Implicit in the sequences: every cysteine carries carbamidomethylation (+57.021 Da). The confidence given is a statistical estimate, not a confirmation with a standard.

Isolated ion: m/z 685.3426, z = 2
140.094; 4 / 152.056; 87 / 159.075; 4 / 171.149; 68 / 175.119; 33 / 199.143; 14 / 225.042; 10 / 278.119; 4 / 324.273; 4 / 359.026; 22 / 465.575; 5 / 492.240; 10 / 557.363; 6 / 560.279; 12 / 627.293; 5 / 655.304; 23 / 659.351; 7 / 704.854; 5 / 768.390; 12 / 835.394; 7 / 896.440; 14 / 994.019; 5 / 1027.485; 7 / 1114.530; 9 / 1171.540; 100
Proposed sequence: VVGSMQLYSTER, probability 0.99
Explained intensity: 62% | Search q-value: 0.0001 | From protein: Probable clathrin heavy chain 1 (chc-1, P34574) | Protein positions: 175-186 | Order not fixed by the main ion series: S9-E11
Fragment matches: y1 (175.119), y4 (492.240), y5 (655.304), y6 (768.390), y7 (896.440), y8 (1027.485), y9 (1114.530), y10 (1171.540), b2 (199.143), y11-NH3^2+ (627.293), a2 (171.149)

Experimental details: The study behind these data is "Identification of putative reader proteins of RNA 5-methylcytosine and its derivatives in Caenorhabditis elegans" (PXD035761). This one is from Caenorhabditis elegans. Sample details: material: whole worm lysate, RNA bait pulldown; time: gravid adult; medium: NGM plates with E. coli HB101. Digestion enzyme: trypsin. MS instrument: Q Exactive. The peak lists were processed by MaxQuant, which moves fragments of known charge to their 1+ m/z.